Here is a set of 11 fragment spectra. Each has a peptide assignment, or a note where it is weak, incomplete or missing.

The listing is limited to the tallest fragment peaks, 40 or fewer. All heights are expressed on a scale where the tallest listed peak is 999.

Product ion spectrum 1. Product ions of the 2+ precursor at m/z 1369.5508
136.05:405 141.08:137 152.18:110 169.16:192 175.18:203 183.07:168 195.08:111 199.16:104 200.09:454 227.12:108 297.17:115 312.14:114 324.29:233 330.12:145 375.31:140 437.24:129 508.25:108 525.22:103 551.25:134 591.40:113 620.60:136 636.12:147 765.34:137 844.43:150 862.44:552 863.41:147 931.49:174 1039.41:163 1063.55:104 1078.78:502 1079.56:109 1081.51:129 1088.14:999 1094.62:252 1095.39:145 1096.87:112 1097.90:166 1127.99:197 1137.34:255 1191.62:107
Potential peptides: no confident match
Precursor neutral mass: 2737.087 Da

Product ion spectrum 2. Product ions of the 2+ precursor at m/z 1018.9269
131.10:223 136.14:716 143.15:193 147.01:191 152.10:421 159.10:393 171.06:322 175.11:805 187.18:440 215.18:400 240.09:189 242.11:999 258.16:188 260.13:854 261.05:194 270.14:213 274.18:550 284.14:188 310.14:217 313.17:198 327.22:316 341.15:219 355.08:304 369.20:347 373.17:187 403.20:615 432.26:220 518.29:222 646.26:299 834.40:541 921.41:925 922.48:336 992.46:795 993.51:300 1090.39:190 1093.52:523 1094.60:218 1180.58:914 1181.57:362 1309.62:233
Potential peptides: {"SATLSS[Phospho]TESTASGMQDEVR": "40%", "SATLS[Phospho]STESTASGMQDEVR": "35%", "SATLSST[Phospho]ESTASGMQDEVR": "20%"}
Source protein: A-kinase anchor protein 12 (Akap12, Q9WTQ5) | Precursor neutral mass: 2035.839 Da
Interpreted peaks, assuming the first: 175.11 [y1], 274.18 [y2], 403.20 [y3], 518.29 [y4], 646.26 [y5], 834.40 [y7], 921.41 [y8], 992.46 [y9], 1093.52 [y10], 1180.58 [y11], 1309.62 [y12], 159.10 [b2], 260.13 [b3], 373.17 [b4], 242.11 [b3-H2O], 131.10 [a2], 432.26 [a5], 922.48 [y8 13C], 993.51 [y9 13C], 1094.60 [y10 13C], 1181.57 [y11 13C]

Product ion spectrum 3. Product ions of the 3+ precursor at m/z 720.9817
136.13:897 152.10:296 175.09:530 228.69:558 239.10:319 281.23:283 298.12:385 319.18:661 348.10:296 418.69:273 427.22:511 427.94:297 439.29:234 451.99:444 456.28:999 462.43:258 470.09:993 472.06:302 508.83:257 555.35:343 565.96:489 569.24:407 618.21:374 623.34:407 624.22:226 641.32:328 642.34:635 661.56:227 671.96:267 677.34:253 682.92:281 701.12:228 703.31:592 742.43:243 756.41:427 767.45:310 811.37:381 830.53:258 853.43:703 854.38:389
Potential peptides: {"DSLSTHTSPSQS[Phospho]PNSVHGSR": "70%", "DSLSTHTS[Phospho]PSQSPNSVHGSR": "15%", "DSLSTHTSPS[Phospho]QSPNSVHGSR": "15%"}
Source protein: Rabenosyn-5 (Rbsn, Q80Y56) | Precursor neutral mass: 2159.923 Da
Interpreted peaks, assuming the first: 175.09 [y1], 319.18 [y3], 456.28 [y4], 228.69 [y4^2], 555.35 [y5], 642.34 [y6], 756.41 [y7], 853.43 [y8], 427.22 [y8^2], 618.21 [y11^2], 682.92 [y19^3], 641.32 [b6], 742.43 [b7], 703.31 [b13^2], 661.56 [y13-H3PO4^2], 298.12 [b3-H2O], 623.34 [b6-H2O], 811.37 [b8-H2O], 854.38 [y8 13C]

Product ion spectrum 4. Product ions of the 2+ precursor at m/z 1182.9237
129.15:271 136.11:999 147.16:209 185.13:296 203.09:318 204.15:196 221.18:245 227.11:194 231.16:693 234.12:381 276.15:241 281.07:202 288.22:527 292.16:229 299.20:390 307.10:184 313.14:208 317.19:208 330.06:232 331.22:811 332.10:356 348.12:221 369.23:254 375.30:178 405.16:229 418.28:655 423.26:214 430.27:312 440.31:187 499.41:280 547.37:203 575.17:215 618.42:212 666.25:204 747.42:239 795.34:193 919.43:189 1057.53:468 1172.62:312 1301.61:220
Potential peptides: no peptide assigned
Precursor neutral mass: 2363.833 Da

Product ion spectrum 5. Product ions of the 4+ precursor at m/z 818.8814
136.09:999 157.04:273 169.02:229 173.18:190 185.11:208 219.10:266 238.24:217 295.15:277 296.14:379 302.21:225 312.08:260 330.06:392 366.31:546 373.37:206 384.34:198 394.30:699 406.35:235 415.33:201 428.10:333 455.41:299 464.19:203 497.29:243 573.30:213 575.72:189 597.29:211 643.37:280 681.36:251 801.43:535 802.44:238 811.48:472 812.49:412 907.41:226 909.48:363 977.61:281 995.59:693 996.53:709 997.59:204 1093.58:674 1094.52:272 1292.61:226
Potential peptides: no peptide assigned
Precursor neutral mass: 3271.496 Da

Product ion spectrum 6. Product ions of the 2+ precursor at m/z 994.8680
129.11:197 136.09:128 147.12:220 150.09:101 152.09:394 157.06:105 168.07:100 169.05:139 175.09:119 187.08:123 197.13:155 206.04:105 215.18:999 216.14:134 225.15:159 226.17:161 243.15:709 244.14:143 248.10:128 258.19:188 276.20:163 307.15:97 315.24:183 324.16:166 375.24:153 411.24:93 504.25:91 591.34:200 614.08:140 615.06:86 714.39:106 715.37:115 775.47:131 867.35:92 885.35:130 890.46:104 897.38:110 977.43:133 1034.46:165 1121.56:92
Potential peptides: {"ELVSS[Phospho]SSSGSDS[Phospho]DSEVEK": "35%", "ELVS[Phospho]SSSSGSDS[Phospho]DSEVEK": "25%", "ELVSS[Phospho]SSSGS[Phospho]DSDSEVEK": "10%", "ELVS[Phospho]SSSSGS[Phospho]DSDSEVEK": "5%"}
Precursor neutral mass: 1987.721 Da
Interpreted peaks, assuming the first: 147.12 [y1], 276.20 [y2], 375.24 [y3], 504.25 [y4], 591.34 [y5], 243.15 [b2], 129.11 [y1-H2O], 258.19 [y2-H2O], 890.46 [y8-H3PO4], 977.43 [y9-H3PO4], 1034.46 [y10-H3PO4], 1121.56 [y11-H3PO4], 225.15 [b2-H2O], 226.17 [b2-NH3], 324.16 [b3-H2O], 411.24 [b4-H2O], 215.18 [a2], 775.47 [y15-H3PO4^2 or y7-H3PO4]

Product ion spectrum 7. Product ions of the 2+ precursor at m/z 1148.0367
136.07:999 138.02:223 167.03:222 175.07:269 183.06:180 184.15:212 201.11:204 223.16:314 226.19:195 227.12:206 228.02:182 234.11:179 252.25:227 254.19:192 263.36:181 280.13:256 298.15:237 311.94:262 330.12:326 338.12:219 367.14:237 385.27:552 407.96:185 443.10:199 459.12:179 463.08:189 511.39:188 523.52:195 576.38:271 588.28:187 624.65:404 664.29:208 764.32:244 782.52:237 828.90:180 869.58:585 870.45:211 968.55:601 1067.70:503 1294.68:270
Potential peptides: no confident match
Precursor neutral mass: 2294.059 Da

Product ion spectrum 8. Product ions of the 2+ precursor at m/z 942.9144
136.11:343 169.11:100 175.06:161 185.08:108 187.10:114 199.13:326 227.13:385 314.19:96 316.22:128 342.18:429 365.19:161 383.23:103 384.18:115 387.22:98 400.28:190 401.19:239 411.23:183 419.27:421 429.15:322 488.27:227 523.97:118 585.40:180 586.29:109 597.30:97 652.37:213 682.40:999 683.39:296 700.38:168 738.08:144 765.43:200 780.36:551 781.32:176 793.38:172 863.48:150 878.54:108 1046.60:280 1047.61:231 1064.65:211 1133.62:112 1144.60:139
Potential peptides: {"LTPEDSPALT[Phospho]PPS[Phospho]PFR": "65%", "LTPEDS[Phospho]PALTPPS[Phospho]PFR": "30%"}
Source protein: Metabotropic glutamate receptor 1 (Grm1, P97772) | Precursor neutral mass: 1883.814 Da
Interpreted peaks, assuming the first: 175.06 [y1], 419.27 [y3], 780.36 [y6], 401.19 [y3-H2O], 488.27 [y4-H3PO4], 585.40 [y5-H3PO4], 682.40 [y6-H3PO4], 863.48 [y7-H3PO4], 1144.60 [y10-H3PO4], 793.38 [b8-H2O], 187.10 [a2], 781.32 [y6 13C]

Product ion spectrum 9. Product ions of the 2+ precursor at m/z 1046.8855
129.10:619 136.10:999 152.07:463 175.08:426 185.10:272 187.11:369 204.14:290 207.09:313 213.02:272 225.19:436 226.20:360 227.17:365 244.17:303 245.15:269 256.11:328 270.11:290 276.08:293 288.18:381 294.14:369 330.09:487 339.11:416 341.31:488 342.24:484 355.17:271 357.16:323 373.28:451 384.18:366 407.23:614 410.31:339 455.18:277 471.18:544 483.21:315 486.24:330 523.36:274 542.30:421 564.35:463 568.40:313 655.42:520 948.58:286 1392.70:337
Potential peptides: unassigned
Precursor neutral mass: 2091.756 Da

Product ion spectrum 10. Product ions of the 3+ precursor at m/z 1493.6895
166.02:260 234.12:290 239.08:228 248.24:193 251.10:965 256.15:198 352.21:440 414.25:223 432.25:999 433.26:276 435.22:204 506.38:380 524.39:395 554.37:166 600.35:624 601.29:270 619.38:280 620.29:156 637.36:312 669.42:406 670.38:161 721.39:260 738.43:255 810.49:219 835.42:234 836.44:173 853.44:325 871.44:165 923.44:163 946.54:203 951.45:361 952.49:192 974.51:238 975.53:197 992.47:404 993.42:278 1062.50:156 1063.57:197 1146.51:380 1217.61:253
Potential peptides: no peptide assigned
Precursor neutral mass: 4478.047 Da

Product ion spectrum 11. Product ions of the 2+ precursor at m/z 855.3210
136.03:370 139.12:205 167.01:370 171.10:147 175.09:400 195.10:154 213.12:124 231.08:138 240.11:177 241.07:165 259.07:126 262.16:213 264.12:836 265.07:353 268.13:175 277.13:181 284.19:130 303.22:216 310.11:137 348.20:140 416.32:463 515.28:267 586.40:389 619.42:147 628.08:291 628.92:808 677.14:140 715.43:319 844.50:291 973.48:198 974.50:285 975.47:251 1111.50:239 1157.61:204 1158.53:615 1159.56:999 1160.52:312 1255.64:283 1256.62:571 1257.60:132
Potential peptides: {"EES[Phospho]GSS[Phospho]EEEAVLQR": "35%", "EES[Phospho]GS[Phospho]SEEEAVLQR": "35%", "EESGS[Phospho]S[Phospho]EEEAVLQR": "25%"}
Source protein: HIRA-interacting protein 3 (Hirip3, Q8BLH7) | Precursor neutral mass: 1708.627 Da
Interpreted peaks, assuming the first: 175.09 [y1], 303.22 [y2], 416.32 [y3], 515.28 [y4], 586.40 [y5], 715.43 [y6], 844.50 [y7], 973.48 [y8], 259.07 [b2], 231.08 [a2]

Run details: Source organism: Mus musculus. Instrument: Orbitrap Fusion Lumos. Fragment masses are of low resolution, good to about 0.5 m/z.